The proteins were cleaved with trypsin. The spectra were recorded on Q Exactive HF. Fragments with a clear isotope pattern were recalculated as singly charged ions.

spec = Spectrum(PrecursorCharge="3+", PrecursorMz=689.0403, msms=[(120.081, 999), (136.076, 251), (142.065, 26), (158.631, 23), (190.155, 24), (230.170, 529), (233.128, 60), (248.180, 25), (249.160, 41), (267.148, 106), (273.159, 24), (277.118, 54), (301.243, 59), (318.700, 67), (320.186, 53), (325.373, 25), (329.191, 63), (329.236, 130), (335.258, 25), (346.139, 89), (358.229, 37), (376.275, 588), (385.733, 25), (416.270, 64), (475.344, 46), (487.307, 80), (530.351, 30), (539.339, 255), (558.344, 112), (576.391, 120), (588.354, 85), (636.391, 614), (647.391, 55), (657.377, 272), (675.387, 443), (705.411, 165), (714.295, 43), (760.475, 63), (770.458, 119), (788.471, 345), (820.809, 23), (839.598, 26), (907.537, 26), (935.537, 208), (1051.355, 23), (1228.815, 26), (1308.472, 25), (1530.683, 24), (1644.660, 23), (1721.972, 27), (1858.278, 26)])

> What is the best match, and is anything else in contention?
[+229.1629]-VSATSIFFESMPYK[+229.1629], probability 0.99

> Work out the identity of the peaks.
ion	m/z
immonium F	120.08
immonium Y	136.08
tag ion	230.17
internal-FE	277.12
a1+	301.24
y3++	318.70
b1+	329.24
y1+	376.28
b2+	416.27
b3+	487.31
y2+	539.34
b4+	588.35
y3+	636.39
a5+	647.39
b5-H2O+	657.38
b5+	675.39
a6+	760.48
b6-H2O+	770.46
b6+	788.47
a7+	907.54
b7+	935.54